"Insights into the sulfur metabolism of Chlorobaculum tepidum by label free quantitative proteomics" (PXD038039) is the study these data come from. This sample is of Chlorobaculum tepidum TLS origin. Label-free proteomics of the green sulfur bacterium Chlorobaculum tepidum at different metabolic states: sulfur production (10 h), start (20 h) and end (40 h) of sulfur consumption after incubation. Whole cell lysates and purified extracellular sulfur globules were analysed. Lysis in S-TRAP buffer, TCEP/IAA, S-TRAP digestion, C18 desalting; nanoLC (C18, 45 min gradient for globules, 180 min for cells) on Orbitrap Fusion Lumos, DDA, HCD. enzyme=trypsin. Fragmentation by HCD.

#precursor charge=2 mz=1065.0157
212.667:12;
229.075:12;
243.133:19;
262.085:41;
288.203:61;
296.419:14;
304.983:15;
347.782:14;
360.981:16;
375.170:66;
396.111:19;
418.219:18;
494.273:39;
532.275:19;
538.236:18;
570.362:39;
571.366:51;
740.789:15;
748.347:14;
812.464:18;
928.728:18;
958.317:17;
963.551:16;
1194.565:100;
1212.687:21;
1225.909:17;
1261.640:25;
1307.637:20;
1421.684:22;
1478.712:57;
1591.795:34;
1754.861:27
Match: M[+15.9949]NIYIGNLPYSVTDEDLR
Match confidence: high, 99%
Elemental formula: C93H145N23O32S | Calculated monoisotopic mass: 2128.0147 Da | Precursor mass error: +1.0 ppm | Bonds covered: 10 of 17 | Organism: Chlorobaculum tepidum | Measured neutral mass: 2128.017 Da | Stretches of unproven order: M1-N2, P9-V12, T13-D14, E15-D16, L17-R18
Fragment ions: 262.085 (b2), 288.203 (y2), 375.170 (b3), 532.275 (y4), 538.236 (b4), 748.347 (y6), 1194.565 (y10), 1307.637 (y11), 1421.684 (y12), 1478.712 (y13), 1591.795 (y14), 1754.861 (y15)